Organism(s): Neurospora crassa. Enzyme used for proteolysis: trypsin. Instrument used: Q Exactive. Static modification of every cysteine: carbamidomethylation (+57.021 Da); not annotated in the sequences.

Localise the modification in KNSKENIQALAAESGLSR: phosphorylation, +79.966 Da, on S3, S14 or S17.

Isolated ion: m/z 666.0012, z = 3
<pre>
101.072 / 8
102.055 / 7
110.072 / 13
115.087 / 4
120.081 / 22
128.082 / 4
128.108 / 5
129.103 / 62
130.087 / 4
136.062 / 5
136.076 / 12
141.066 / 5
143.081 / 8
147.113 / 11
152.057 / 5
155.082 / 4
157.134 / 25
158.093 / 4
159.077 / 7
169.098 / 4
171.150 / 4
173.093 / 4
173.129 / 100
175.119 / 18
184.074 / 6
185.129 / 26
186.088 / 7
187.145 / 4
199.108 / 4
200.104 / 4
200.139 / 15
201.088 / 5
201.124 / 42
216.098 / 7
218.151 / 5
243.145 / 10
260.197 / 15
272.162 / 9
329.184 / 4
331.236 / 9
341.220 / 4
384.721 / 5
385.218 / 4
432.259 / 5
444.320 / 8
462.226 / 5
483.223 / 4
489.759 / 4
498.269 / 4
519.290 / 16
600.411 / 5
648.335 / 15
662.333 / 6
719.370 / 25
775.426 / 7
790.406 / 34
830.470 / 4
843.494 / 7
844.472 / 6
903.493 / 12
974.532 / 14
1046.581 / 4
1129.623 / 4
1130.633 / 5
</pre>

The evidence from y(5) at 519.290, y(7) at 719.370 and y(8) at 790.406 fits S3 and not S14. Judged by y(5) at 519.290, y(7) at 719.370 and y(8) at 790.406, the fit is to S3 and not to S17. The site is S3, that is, KNS[+79.9663]KENIQALAAESGLSR.

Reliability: 99%
Fragment ions:
  101.072 immonium Q
  102.055 immonium E
  158.093 y(1)-NH3
  175.119 y(1)
  243.145 b(2)
  432.259 y(4)
  498.269 b(9)-H3PO4²⁺
  519.290 y(5)
  648.335 y(6)
  719.370 y(7)
  790.406 y(8)
  903.493 y(9)
  974.532 y(10)